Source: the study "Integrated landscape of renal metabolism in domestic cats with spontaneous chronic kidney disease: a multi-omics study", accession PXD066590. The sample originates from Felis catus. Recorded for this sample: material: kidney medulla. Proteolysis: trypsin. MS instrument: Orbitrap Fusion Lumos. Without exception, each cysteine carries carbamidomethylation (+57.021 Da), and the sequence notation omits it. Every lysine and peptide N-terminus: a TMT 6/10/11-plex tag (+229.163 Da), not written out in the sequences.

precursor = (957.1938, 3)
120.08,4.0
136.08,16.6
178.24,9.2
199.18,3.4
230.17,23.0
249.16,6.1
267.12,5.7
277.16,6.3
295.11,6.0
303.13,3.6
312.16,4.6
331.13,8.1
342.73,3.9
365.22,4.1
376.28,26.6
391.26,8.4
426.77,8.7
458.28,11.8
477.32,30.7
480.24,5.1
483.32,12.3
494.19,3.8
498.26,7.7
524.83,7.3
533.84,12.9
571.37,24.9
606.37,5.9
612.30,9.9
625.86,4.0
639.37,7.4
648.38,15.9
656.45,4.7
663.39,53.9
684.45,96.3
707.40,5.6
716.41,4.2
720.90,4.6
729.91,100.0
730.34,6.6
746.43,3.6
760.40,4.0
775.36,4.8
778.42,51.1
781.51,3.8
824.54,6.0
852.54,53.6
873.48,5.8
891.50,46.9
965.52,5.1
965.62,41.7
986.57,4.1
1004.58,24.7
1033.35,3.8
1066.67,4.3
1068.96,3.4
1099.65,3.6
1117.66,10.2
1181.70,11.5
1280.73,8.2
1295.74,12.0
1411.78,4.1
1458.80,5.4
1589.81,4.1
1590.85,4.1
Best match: VELLPALTDNYMYLIIDGETK [0.99]
Modified residues: only the fixed ones
Calculated mass: 2868.5600 Da
Mass error: -0.2 ppm
Matched intensity: 71%
Species: Felis catus
Measured neutral mass: 2868.560 Da
Residues whose order the peaks leave open: V1-E2
Interpreted peaks: b4 684.45; y4 663.39; b6 852.54; y5 778.42; y6 891.50; b7 965.62; y2 477.32; y1 376.28; b3 571.37; y7 1004.58; whole tag 230.17; immonium Y 136.08; b10 1295.74; b2 458.28; b9 1181.70; y8 1117.66; internal PALTDN 612.30; y9 1280.73; internal TDN 331.13; internal PALTD 498.26; internal YL 277.16; internal YL-CO 249.16; a6 824.54; internal YM 295.11; y3 606.37; y6-H2O 873.48; internal YM-CO 267.12; b11 1458.80; a4 656.45; b8 1066.67; y7-H2O 986.57; y10 1411.78; y5-H2O 760.40; b5 781.51; internal TDNY 494.19